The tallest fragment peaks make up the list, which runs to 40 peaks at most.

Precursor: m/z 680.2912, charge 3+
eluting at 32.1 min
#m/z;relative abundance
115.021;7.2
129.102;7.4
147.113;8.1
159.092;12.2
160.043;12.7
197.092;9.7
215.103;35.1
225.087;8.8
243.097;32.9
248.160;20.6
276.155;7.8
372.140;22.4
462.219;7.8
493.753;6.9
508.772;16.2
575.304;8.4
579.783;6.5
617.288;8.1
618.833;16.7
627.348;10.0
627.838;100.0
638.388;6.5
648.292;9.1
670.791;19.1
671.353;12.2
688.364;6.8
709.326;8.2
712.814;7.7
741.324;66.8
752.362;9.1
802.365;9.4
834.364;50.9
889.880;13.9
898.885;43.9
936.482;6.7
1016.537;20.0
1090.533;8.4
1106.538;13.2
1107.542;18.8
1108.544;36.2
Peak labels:
129.102  y1-H2O
147.113  y1
159.092  imm W
215.103  a2
225.087  b2-H2O
243.097  b2
248.160  y2
372.140  b3
648.292  y11^2+
688.364  y6-CH4SO
709.326  y13-CH4SO^2+
712.814  y12^2+
741.324  y13^2+
752.362  y6
802.365  y14-CH4SO^2+
834.364  y14^2+
889.880  y15-H2O^2+
898.885  y15^2+
936.482  y8
Candidate: [+42.0106]-AEEWGEDDEAIM[+15.9949]KNDTK
Confidence in the match: favoured, 80%
Measured neutral mass: 2037.852 Da

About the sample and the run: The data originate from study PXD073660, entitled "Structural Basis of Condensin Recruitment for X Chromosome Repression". The sample was obtained from Caenorhabditis elegans. Experimental condition: treatment: BS3 cross-linking; dose: 0.5 mM BS3; extract: in-gel trypsin digest of cross-linked bands. The proteins had been digested by trypsin. For these measurements the instrument was Orbitrap Ascend.